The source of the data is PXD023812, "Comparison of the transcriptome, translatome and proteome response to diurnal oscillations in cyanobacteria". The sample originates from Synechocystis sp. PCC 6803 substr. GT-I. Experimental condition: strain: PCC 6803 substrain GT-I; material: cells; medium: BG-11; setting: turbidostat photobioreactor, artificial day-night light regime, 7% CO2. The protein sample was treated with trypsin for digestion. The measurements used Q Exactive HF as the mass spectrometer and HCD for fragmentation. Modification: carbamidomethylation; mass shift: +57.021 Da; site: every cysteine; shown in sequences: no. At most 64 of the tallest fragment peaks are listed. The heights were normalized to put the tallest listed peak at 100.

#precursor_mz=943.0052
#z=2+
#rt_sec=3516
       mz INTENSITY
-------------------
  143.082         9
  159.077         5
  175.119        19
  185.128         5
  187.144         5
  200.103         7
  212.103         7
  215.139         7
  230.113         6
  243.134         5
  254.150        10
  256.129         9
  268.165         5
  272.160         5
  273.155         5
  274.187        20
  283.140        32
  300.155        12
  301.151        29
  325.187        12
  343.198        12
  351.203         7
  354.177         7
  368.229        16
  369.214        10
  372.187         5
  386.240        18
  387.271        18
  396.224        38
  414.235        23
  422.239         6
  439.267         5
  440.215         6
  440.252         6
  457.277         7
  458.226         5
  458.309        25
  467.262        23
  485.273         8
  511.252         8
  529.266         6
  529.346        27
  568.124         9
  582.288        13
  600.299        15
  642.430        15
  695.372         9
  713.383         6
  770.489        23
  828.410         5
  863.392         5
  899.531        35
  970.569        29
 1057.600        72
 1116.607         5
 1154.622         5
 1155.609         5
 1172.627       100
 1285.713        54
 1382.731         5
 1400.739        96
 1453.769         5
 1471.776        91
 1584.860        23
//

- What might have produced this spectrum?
  AAGTLADLDSAEQLAAIVR
Assignment confidence: near certain

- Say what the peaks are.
  175.119 is y1+, 274.187 is y2+, 387.271 is y3+, 458.309 is y4+, 529.346 is y5+, 642.430 is y6+, 770.489 is y7+, 899.531 is y8+, 970.569 is y9+, 1057.600 is y10+, 1172.627 is y11+, 1285.713 is y12+, 1400.739 is y13+, 1471.776 is y14+, 1584.860 is y15+, 143.082 is b2+, 200.103 is b3+, 301.151 is b4+, 414.235 is b5+, 485.273 is b6+, 600.299 is b7+, 713.383 is b8+, 828.410 is b9+, 1154.622 is y11-H2O+, 1155.609 is y11-NH3+, 1382.731 is y13-H2O+, 1453.769 is y14-H2O+, 283.140 is b4-H2O+, 396.224 is b5-H2O+, 467.262 is b6-H2O+, 582.288 is b7-H2O+, 695.372 is b8-H2O+, 273.155 is a4+, 386.240 is a5+, 457.277 is a6+, 159.077 is int. GT, 185.128 is int. LA, 187.144 is int. TL-CO, 212.103 is int. AGT-H2O, 215.139 is int. TL, 230.113 is int. AGT, 254.150 is int. GTL-H2O, 272.160 is int. GTL, 300.155 is int. LAD, 343.198 is int. AGTL

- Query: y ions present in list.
  y1, y2, y3, y4, y5, y6, y7, y8, y9, y10, y11, y12, y13, y14 and y15.

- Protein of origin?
  UDP-N-acetylglucosamine--N-acetylmuramyl-(pentapeptide) pyrophosphoryl-undecaprenol N-acetylglucosamine transferase (murG, P74657), residues 330 to 348.